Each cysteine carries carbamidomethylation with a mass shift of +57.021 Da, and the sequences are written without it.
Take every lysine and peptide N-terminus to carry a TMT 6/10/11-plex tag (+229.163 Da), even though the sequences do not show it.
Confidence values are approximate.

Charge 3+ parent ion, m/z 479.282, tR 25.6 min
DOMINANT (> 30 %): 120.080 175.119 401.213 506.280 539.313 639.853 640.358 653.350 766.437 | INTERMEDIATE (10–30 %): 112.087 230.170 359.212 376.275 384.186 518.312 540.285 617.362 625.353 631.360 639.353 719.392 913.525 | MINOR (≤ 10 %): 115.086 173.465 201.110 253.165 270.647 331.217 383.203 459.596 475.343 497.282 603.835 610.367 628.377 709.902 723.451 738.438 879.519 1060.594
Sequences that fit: {"EFFLLRPER": 0.99}
Modifications: only the fixed ones
Elemental formula: C65[13C]4H107N16[15N]O16
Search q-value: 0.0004
Taxon: Chaetomium thermophilum
Observed mass: 1434.824 Da
Stretches of unproven order: P7-E8
Ion assignments:
* 112.087 = imm(R-17)
* 120.080 = imm(F)
* 175.119 = y1
* 201.110 = y3^2+
* 230.170 = whole tag
* 270.647 = y4-17^2+
* 331.217 = a1
* 359.212 = b1
* 383.203 = y3-18
* 384.186 = y3-17
* 401.213 = y3
* 506.280 = b2
* 518.312 = b6^2+
* 539.313 = y8^2+
* 540.285 = y4-17
* 625.353 = a3
* 631.360 = b8^2+
* 653.350 = b3
* 738.438 = a4
* 766.437 = b4
* 879.519 = b5
* 913.525 = y7-17
* 1060.594 = y8-17

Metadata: Sample species: Thermochaetoides thermophila. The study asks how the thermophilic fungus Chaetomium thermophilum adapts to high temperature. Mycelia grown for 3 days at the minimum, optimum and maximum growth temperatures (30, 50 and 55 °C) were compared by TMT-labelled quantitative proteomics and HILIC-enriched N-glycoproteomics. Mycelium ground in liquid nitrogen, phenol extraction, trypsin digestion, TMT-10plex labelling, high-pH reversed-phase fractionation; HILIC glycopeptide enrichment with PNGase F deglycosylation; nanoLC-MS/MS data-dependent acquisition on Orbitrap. Conditions of this sample: strain: CGMCC 3.17990; material: mycelium; medium: CCM medium; time: 3 days growth; temperature: 30, 50 and 55 °C mixed in one TMT set; fraction: 2. Protease used: trypsin. Spectra from Q Exactive Plus, fragmentation method HCD.